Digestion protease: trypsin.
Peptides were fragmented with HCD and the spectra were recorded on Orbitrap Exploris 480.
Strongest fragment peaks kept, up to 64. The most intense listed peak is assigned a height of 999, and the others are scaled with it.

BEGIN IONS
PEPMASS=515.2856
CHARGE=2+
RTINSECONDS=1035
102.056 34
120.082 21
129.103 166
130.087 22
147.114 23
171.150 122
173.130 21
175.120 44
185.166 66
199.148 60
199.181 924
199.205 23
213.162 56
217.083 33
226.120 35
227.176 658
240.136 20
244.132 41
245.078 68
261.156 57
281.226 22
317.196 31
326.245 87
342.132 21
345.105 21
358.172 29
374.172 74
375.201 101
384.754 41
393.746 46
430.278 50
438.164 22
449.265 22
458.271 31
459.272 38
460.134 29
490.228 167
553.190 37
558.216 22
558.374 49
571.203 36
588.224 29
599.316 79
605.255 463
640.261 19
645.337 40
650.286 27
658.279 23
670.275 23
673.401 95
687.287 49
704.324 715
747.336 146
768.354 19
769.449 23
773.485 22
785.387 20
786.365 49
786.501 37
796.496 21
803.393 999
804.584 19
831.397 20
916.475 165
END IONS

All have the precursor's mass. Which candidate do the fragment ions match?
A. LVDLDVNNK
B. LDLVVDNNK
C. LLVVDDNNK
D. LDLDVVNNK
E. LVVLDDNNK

Candidate C, LLVVDDNNK.

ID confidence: 0.99
Fragment matches: {"147.114": "y1", "261.156": "y2", "375.201": "y3", "490.228": "y4", "605.255": "y5", "704.324": "y6", "803.393": "y7", "916.475": "y8", "227.176": "b2", "326.245": "b3", "129.103": "y1-H2O", "130.087": "y1-NH3", "244.132": "y2-NH3", "358.172": "y3-NH3", "588.224": "y5-NH3", "785.387": "y7-H2O", "786.365": "y7-NH3", "199.181": "a2", "185.166": "int(LV-CO)", "213.162": "int(LV)", "345.105": "int(DDN)"}